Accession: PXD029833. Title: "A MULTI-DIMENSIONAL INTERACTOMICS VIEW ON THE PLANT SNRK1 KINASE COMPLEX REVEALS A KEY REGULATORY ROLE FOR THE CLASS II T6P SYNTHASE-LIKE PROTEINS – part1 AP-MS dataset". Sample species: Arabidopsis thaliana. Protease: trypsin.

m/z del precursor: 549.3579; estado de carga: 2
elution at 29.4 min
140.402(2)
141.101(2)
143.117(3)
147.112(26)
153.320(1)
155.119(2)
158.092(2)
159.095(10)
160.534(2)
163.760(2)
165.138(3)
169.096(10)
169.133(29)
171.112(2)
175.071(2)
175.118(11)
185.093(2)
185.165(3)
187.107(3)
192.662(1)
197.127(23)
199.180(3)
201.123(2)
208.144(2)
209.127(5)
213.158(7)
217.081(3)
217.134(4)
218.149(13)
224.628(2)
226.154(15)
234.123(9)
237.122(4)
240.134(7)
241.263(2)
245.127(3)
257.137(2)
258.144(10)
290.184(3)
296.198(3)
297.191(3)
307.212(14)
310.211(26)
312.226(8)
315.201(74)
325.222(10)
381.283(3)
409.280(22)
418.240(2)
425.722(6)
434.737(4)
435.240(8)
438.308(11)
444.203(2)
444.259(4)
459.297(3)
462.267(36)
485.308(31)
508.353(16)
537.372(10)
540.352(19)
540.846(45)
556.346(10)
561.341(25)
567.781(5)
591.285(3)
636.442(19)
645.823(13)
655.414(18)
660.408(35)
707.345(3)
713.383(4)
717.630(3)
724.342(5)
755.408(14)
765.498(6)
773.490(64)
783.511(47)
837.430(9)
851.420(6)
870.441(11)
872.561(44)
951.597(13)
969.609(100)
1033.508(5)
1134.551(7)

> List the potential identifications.
KPVLVVFPAK
Estimated probability: 0.99

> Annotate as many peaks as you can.
141.101 [internal PA-CO], 147.112 [y1], 169.096 [internal PA], 169.133 [internal PV-CO], 185.165 [internal VL-CO], 197.127 [internal PV], 201.123 [y2-NH3], 208.144 [b2-H2O], 209.127 [b2-NH3], 213.158 [internal VL], 217.134 [internal FP-CO], 218.149 [y2], 226.154 [b2], 245.127 [internal FP], 297.191 [y3-H2O], 307.212 [b3-H2O], 310.211 [b6-NH3++], 312.226 [internal VLV], 315.201 [y3], 325.222 [b3], 409.280 [internal PVLV], 438.308 [b4], 444.259 [y4-H2O], 459.297 [internal LVVF], 462.267 [y4], 485.308 [y9++], 537.372 [b5], 540.352 [p-H2O++], 540.846 [p-NH3++], 561.341 [y5], 636.442 [b6], 655.414 [internal PVLVVF], 660.408 [y6], 765.498 [b7-H2O], 773.490 [y7], 783.511 [b7], 872.561 [y8], 951.597 [b9], 969.609 [y9]